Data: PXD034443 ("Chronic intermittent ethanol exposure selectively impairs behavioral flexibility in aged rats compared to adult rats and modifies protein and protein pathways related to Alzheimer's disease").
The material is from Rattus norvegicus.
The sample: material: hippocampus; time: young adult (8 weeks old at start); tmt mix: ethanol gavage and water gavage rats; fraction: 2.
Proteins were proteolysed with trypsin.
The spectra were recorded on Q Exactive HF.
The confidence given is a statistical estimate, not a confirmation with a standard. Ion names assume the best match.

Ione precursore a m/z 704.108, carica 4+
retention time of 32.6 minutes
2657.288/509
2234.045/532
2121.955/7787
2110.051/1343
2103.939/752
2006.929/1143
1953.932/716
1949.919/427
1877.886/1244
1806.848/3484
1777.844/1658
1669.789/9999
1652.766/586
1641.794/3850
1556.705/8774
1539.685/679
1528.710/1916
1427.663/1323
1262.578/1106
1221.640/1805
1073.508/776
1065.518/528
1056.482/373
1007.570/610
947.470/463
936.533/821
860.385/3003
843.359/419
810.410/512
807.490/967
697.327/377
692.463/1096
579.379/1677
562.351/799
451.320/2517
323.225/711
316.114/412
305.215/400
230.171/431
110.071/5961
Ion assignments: 1669.789 is b15, 1556.705 is b14, 2121.955 is b19, 110.071 is immonium H, 1641.794 is a15, 1806.848 is b16, 860.385 is b8, 451.320 is y1, 1528.710 is a14, 579.379 is y2, 1427.663 is b13, 1877.886 is b17, 2006.929 is b18, 692.463 is y3, 807.490 is y4, 936.533 is y5, 562.351 is y2-NH3, 1073.508 is b10, 2103.939 is b19-H2O, 1539.685 is b14-NH3, 1007.570 is y6, 1652.766 is b15-NH3, 2657.288 is y21, 843.359 is b8-NH3, 316.114 is internal AED, 305.215 is intact tag, 1056.482 is b10-NH3
Best match: RTQSSGQDGRPQEELHAEDLQK(+304.21)
P(correct): 99%
Mods: a TMTpro tag on K22 | Formula: C109[13C]7H190N36[15N]2O43 | Theoretical neutral mass: 2812.4025 Da | Explained intensity: 85% | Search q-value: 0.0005 | From protein: Phosphatidylinositol 4-phosphate 5-kinase type-1 gamma (Pip5k1c, Q5I6B8) | Protein's organism: Rattus norvegicus | Measured neutral mass: 2812.403 Da | Order not shown by the fragments: T2-D8, G9-R10, P11-E13